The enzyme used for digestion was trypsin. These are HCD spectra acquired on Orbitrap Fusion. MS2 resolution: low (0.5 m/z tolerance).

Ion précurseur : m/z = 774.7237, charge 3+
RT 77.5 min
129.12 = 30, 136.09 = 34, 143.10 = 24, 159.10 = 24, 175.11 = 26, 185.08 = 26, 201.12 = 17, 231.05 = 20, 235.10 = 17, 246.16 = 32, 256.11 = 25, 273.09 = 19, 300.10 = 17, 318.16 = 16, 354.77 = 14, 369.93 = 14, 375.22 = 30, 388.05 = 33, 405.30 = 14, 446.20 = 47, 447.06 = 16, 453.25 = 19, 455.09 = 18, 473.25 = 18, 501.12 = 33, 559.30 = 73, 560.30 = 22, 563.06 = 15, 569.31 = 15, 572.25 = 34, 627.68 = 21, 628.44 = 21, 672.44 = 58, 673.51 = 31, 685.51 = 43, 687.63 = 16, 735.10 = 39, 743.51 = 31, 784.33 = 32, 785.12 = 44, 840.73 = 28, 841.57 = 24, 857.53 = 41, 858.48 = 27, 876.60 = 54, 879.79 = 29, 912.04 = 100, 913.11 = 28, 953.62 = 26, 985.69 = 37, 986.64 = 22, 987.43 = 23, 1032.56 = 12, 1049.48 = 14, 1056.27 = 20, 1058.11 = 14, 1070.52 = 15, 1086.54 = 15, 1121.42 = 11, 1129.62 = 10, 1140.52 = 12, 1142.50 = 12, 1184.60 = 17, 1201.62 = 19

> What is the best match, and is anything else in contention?
GIFSSELGTTQDTQNALLAEAR - 99%

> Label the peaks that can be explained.
175.11 [y1] | 246.16 [y2] | 375.22 [y3] | 446.20 [y4] | 559.30 [y5] | 672.44 [y6] | 743.51 [y7] | 857.53 [y8] | 985.69 [y9] | 1086.54 [y10] | 1201.62 [y11] | 318.16 [b3] | 405.30 [b4] | 1184.60 [y11-NH3] | 300.10 [b3-H2O] | 143.10 [a2] | 447.06 [y4 M+1] | 560.30 [y5 M+1] | 673.51 [y6 M+1] | 858.48 [y8 M+1] | 986.64 [y9 M+1]

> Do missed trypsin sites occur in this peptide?
None were missed.

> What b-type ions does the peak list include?
b3 and b4.

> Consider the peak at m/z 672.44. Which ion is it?
For m/z 672.44, the assignment is y6: the last 6 residues (LLAEAR), charge 1+.

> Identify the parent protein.
DNA-dependent protein kinase catalytic subunit (Prkdc, P97313), residues 2942 to 2963.